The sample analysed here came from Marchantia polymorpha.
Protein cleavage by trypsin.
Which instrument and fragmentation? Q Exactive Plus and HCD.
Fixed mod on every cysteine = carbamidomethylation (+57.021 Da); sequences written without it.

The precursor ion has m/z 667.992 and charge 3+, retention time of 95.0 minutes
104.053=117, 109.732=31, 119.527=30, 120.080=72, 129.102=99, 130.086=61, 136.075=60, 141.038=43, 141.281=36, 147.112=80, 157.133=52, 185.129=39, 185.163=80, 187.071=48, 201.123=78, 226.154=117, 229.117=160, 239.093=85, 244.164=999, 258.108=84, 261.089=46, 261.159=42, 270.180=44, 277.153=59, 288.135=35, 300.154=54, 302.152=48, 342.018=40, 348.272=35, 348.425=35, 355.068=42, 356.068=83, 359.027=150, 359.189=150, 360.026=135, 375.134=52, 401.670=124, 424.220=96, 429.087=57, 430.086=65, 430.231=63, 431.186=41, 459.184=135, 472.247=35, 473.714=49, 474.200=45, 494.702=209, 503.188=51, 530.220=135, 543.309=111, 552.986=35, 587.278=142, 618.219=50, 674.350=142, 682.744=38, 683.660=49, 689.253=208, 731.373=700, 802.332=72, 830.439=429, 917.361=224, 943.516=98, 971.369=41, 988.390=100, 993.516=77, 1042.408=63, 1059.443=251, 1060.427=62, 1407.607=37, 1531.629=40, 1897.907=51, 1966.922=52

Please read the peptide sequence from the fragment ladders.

The precursor ion (m/z 667.992, charge 3+) has a neutral mass of 2000.954 Da.

The y series is read from the C-terminus and starts from water plus a proton (19.018):
y1 147.112: +128.094 = K
y2 244.164: +97.052 = P
y3 359.189: +115.025 = D
y4 430.231: +71.042 = A
y5 543.309: +113.078 = L/I
y6 674.350: +131.041 = M
y7 731.373: +57.023 = G
y8 830.439: +99.066 = V
y9 943.516: +113.077 = L/I
MH+ - last y ion: 1058.45 = an unassigned stretch

b ladder as read from the N-terminus, with a proton (1.007) as the base:
b2 261.089: +260.082 = a gap that fits E + M (order open)
b3 375.134: +114.045 = N
b4 503.188: +128.054 = Q
b5 618.219: +115.031 = D
b6 689.253: +71.034 = A
b7 802.332: +113.079 = L/I
b8 917.361: +115.029 = D
b9 988.390: +71.029 = A
b10 1059.443: +71.053 = A

Sequence with mass gaps: [260.082]NQDALDAALVGMLADPK. Read L as L or I.

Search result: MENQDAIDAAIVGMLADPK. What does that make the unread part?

260.082 Da is ME, whose residues add up to 260.083.
Total: 2000.955 Da calculated, 2000.954 Da from the precursor.

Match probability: 99%
Peak labels:
m/z 104.053: imm(M)
m/z 129.102: y1-H2O
m/z 130.086: y1-NH3
m/z 147.112: y1
m/z 157.133: int AI-CO
m/z 185.129: int AI
m/z 187.071: int DA
m/z 201.123: int ID-CO
m/z 226.154: y2-H2O
m/z 229.117: int ID
m/z 244.164: y2
m/z 258.108: int DAA
m/z 261.089: b2
m/z 270.180: int IVG
m/z 288.135: int VGM
m/z 300.154: int DAI
m/z 302.152: int GML
m/z 359.189: y3
m/z 375.134: b3
m/z 430.231: y4
m/z 503.188: b4
m/z 543.309: y5
m/z 618.219: b5
m/z 674.350: y6
m/z 689.253: b6
m/z 731.373: y7
m/z 802.332: b7
m/z 830.439: y8
m/z 917.361: b8
m/z 943.516: y9
m/z 971.369: b9-NH3
m/z 988.390: b9
m/z 1042.408: b10-NH3
m/z 1059.443: b10